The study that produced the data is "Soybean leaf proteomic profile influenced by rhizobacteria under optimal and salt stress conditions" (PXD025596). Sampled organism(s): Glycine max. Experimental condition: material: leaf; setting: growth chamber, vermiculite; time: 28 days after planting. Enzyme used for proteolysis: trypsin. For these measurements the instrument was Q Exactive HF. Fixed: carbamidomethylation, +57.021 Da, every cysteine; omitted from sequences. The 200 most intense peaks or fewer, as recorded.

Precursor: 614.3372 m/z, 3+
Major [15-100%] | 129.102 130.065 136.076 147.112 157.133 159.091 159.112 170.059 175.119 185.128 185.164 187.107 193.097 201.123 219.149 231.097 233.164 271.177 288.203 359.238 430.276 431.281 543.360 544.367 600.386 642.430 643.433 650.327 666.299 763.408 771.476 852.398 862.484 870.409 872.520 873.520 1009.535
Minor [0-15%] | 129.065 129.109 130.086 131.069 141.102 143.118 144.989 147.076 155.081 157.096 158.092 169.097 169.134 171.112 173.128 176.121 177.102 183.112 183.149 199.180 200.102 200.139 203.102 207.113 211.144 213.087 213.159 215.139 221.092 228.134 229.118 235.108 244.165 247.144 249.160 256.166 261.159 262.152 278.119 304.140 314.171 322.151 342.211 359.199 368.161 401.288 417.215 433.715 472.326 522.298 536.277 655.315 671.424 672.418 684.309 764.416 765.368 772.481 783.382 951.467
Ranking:
#1 VSPSHFAGSVTEVIAAIR 99%
PTMs: none; Chemical formula: C82H133N23O25; Monoisotopic mass: 1839.9843 Da; Error: +3.0 ppm; Bonds covered: 12 of 17; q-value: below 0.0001; Protein match: Pectinesterase (LOC100814987, I1MS29); Protein positions: 45-62; Organism: Glycine max; Stretches of unproven order: V1-S2, P3-F6, A7-G8
Labelled peaks:
  129.065 internal AG
  157.133 internal IA-CO
  158.092 y1-NH3
  159.112 a2
  169.097 b2-H2O
  173.128 internal VT-CO
  175.119 y1
  176.121 y1 isotope
  183.112 internal VT-H2O
  185.128 internal IA
  185.164 internal VI-CO
  187.107 b2
  201.123 internal VT
  203.102 internal TE-CO
  213.087 internal TE-H2O
  213.159 internal VI
  229.118 internal EV
  231.097 internal TE
  256.166 a3
  271.177 y2-NH3
  288.203 y2
  304.140 internal PSH-H2O
  322.151 internal PSH
  342.211 y3-NH3
  359.238 y3
  430.276 y4
  431.281 y4 isotope
  543.360 y5
  544.367 y5 isotope
  642.430 y6
  643.433 y6 isotope
  655.315 b6
  765.368 b8-H2O
  771.476 y7
  772.481 y7 isotope
  783.382 b8
  852.398 b9-H2O
  870.409 b9
  872.520 y8
  873.520 y8 isotope
  951.467 b10-H2O